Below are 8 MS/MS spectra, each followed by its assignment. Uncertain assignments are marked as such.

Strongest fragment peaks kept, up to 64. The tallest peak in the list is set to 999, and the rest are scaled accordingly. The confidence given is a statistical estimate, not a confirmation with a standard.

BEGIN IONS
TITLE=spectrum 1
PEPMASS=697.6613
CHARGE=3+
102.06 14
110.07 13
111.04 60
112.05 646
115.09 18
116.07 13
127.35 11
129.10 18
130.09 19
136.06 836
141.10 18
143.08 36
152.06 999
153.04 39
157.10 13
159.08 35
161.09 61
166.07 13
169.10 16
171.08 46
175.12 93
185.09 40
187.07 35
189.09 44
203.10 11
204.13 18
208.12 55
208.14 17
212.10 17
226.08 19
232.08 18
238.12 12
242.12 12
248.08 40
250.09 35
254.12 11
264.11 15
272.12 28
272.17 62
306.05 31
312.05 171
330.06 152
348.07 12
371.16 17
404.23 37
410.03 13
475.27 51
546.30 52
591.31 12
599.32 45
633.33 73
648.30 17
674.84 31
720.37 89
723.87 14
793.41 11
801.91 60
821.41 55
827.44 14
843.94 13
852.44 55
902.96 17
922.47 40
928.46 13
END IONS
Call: TSTTGVSRT(ph)PTTTSSAASAAR
Confidence in the match: 65%
Alternative assignments: TSTTGVS(ph)RTPTTTSSAASAAR [15%]; TSTTGVSRTPT(ph)TTSSAASAAR [15%]
Peak identities, assuming the first: a2 161.09; b2-H2O 171.08; y1 175.12; b2 189.09; b3-H2O 272.12; y4 404.23; y5 475.27; y6 546.30; y7 633.33; y8 720.37; y15-H3PO4 2+ 723.87; y17-H3PO4 2+ 801.91; y9 821.41; y18-H3PO4 2+ 852.44; y19-H3PO4 2+ 902.96

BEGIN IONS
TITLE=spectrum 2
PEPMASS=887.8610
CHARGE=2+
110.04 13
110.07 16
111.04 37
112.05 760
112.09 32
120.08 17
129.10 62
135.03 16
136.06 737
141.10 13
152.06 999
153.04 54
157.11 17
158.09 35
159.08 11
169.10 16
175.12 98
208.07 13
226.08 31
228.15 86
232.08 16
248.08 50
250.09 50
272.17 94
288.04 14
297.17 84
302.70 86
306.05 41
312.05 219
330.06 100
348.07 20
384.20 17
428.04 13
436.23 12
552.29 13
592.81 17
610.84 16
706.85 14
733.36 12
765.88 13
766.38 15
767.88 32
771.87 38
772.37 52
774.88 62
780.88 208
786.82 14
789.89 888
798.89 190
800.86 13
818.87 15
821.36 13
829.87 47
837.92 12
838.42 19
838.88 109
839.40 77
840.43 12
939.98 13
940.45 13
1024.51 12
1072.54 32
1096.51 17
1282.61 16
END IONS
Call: RAS(ph)SVSS(ph)QSSTTGGFR
Confidence in the match: 45%
Alternative assignments: RAS(ph)SVS(ph)SQSSTTGGFR [25%]; RAS(ph)SVSSQS(ph)STTGGFR [5%]; RAS(ph)SVSSQSS(ph)TTGGFR [5%]
Peak identities, assuming the first: imm. R-NH3 112.09; imm. F 120.08; y1-H2O 157.11; y1-NH3 158.09; y1 175.12; b2 228.15; b3-H3PO4 297.17; b4-H3PO4 384.20; y4 436.23; precursor-H3PO4 2+ 838.88; y9 940.45; y11-H3PO4 1096.51; y13-H3PO4 1282.61

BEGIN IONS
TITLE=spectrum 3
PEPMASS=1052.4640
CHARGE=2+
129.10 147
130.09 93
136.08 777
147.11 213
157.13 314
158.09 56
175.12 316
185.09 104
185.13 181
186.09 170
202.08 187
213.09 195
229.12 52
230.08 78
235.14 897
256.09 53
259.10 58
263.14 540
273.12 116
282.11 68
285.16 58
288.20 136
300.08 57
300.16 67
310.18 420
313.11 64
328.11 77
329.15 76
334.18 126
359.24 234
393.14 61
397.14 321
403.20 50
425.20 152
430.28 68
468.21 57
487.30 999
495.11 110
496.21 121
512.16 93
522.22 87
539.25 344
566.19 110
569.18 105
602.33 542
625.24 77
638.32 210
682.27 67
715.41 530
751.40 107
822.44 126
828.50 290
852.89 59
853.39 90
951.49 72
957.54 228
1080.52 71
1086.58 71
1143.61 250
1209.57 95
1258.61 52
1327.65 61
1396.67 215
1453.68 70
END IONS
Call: YVANSGSS(ph)DGEEIIDGAALR
Confidence in the match: 70%
Alternative assignments: YVANSGS(ph)SDGEEIIDGAALR [15%]; YVANS(ph)GSSDGEEIIDGAALR [15%]
Peak identities, assuming the first: imm. Y 136.08; internal-AL-CO 157.13; y1-NH3 158.09; y1 175.12; internal-AL 185.13; internal-AN 186.09; internal-NS 202.08; internal-ID 229.12; a2 235.14; b2 263.14; internal-ANS 273.12; internal-VAN 285.16; y2 288.20; b3 334.18; y3 359.24; y4 430.28; y5 487.30; y6 602.33; y7 715.41; y8 828.50; y9 957.54; y10 1086.58; y11 1143.61; y13-H3PO4 1327.65

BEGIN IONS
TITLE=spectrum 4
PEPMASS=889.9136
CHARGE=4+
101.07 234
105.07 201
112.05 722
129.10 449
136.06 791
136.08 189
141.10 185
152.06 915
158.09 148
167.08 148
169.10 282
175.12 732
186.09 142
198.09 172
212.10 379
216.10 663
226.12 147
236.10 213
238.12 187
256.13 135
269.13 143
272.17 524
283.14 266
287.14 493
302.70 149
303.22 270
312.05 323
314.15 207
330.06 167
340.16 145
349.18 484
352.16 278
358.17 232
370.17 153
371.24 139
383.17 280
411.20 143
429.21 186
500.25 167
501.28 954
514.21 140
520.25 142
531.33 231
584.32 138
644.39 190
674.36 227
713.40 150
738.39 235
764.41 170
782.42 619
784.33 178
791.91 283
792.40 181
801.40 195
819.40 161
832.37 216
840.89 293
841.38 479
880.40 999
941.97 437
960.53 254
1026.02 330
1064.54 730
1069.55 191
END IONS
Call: SQAAAASGASS(ph)PAPNASPAPASSAYNKPYTGDVEKR
Confidence in the match: 40%
Alternative assignments: SQAAAASGASSPAPNAS(ph)PAPASSAYNKPYTGDVEKR [35%]; SQAAAASGAS(ph)SPAPNASPAPASSAYNKPYTGDVEKR [10%]
Peak identities, assuming the first: imm. Q 101.07; imm. Y 136.08; y1-NH3 158.09; y1 175.12; b2-H2O 198.09; b2 216.10; internal-ASP-H2O 238.12; internal-ASP 256.13; b3-H2O 269.13; internal-APN 283.14; b3 287.14; y2 303.22; b4-H2O 340.16; b4 358.17; internal-PNAS 370.17; b5-H2O 411.20; b5 429.21; b6 500.25; y4 531.33; y17 2+ 941.97; y19 2+ 1026.02; y9 1064.54

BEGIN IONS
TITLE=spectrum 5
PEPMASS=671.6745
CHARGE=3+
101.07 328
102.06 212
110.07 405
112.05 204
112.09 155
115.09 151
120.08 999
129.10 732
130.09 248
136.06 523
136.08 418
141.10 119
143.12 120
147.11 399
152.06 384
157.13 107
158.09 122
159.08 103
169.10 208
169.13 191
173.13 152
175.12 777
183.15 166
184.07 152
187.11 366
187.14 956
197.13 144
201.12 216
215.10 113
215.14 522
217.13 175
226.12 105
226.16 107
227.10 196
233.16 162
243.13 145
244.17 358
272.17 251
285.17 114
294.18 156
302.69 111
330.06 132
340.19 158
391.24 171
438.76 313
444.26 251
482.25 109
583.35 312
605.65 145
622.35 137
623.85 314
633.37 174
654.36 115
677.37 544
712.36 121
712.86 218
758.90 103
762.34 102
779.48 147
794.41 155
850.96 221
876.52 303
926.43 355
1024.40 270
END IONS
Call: RQSQS(ph)IEDLPPVPELPK
Confidence in the match: 50%
Alternative assignments: RQS(ph)QSIEDLPPVPELPK [40%]
Peak identities, assuming the first: imm. Q 101.07; imm. E 102.06; imm. R-NH3 112.09; y1-H2O 129.10; y1-NH3 130.09; y1 147.11; y2-H2O 226.16; y2 244.17; b2 285.17; y8 2+ 438.76; b4-H2O 482.25; y5 583.35; b6-H2O 762.34; y8 876.52; b8-H3PO4 926.43; b8 1024.40

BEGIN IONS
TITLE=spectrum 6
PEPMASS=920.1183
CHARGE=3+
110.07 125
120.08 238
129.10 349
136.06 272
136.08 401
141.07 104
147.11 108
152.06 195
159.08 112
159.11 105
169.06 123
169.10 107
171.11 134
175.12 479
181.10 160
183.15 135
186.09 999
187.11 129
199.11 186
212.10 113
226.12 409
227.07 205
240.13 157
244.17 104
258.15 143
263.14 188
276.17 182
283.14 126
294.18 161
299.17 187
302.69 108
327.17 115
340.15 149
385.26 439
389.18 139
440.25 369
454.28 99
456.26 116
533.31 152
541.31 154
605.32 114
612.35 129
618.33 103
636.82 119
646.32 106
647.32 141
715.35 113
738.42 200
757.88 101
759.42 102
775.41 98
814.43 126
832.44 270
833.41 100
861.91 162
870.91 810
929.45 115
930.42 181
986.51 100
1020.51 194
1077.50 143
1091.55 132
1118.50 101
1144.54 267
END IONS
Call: ANIPTLQPQYTGVSVASTGYASS(ph)PIR
Confidence in the match: 85%
Formula: C118H189N32O42P; Backbone bonds with an ion: 7 of 25; Residues the ladder does not order: A1-N2, P4-Q7, P8-A16, S17-T18, G19-S23, P24-I25
Peak identities: imm. Y 136.08; b2-NH3 169.06; y1 175.12; b2 186.09; internal-TGV-H2O 240.13; internal-TGV 258.15; b3 299.17; y3 385.26; internal-PQY 389.18; internal-PTLQ 440.25; y4-H3PO4 454.28; y5-H3PO4 541.31; y6-H3PO4 612.35; internal-PQYTGV 646.32; b7 738.42; y7-H3PO4 775.41; y8-H3PO4 832.44; y8 930.42; y10-H3PO4 1020.51; y11-H3PO4 1091.55; y10 1118.50

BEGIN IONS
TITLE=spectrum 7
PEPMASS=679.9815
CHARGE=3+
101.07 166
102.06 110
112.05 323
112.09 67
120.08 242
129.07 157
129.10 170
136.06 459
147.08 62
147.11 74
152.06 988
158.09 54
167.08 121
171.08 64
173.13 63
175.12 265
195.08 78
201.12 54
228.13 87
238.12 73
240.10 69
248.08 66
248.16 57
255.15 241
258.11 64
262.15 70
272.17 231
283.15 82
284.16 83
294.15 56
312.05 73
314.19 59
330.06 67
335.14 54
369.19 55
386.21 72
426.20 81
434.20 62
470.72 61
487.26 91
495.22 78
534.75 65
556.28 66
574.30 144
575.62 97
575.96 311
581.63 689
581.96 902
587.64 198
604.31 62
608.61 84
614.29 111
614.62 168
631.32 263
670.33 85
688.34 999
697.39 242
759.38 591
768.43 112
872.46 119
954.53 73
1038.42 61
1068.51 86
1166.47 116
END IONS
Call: (pyro)-QSINS(ph)TSKEQLAGGSTNPR
Confidence in the match: 45%
Alternative assignments: (pyro)-QS(ph)INSTSKEQLAGGSTNPR [20%]; (pyro)-QSINSTS(ph)KEQLAGGSTNPR [20%]; (pyro)-QSINST(ph)SKEQLAGGSTNPR [15%]
Peak identities, assuming the first: imm. Q 101.07; imm. E 102.06; imm. R-NH3 112.09; y1-NH3 158.09; a2 171.08; y1 175.12; y2-NH3 255.15; y2 272.17; a3 284.16; b3-H2O 294.15; y3-NH3 369.19; y3 386.21; b4 426.20; b9-H3PO4 2+ 470.72; y4 487.26; b5-H3PO4 495.22; b10-H3PO4 2+ 534.75; y5-H2O 556.28; y5 574.30; y6-NH3 614.29; y6 631.32; y7-H2O 670.33; y7 688.34; y8 759.38; y9 872.46; b9 1038.42; b10-H3PO4 1068.51; b10 1166.47

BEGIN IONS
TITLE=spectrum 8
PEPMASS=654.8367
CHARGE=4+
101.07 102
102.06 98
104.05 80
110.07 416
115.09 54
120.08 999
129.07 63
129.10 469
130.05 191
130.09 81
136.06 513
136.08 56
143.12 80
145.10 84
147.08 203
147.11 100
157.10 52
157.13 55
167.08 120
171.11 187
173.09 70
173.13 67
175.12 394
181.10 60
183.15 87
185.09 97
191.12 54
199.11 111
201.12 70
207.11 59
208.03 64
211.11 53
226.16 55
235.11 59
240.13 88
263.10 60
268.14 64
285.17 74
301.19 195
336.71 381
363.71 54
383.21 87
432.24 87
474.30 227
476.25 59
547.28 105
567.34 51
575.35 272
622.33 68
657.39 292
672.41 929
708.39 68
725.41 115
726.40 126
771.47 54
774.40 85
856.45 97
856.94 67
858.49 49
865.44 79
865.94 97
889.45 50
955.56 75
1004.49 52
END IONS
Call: QRFPKS(ph)PTSALHSGSPSVPTSVLR
Confidence in the match: 75%
Alternative assignments: QRFPKSPTSALHSGS(ph)PSVPTSVLR [5%]
Peak identities, assuming the first: a1 101.07; imm. H 110.07; imm. F 120.08; internal-SP-CO 157.10; internal-SP-H2O 167.08; internal-PT-CO 171.11; y1 175.12; internal-PT-H2O 181.10; internal-SP 185.09; internal-PT 199.11; internal-PK 226.16; b2 285.17; y6 2+ 336.71; b6-H3PO4 2+ 363.71; b3 432.24; y4 474.30; y5 575.35; b5 657.39; y6 672.41; b6-H3PO4 726.40; y7 771.47; y9 955.56

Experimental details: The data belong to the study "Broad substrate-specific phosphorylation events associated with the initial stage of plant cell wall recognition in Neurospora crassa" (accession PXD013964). Origin (species): Neurospora crassa. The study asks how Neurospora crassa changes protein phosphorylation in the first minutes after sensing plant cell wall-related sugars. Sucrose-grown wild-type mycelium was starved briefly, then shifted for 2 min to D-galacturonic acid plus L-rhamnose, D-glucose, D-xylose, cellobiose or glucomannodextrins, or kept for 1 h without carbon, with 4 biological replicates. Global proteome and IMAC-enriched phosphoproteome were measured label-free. The protease used was trypsin. Instrument = Q Exactive.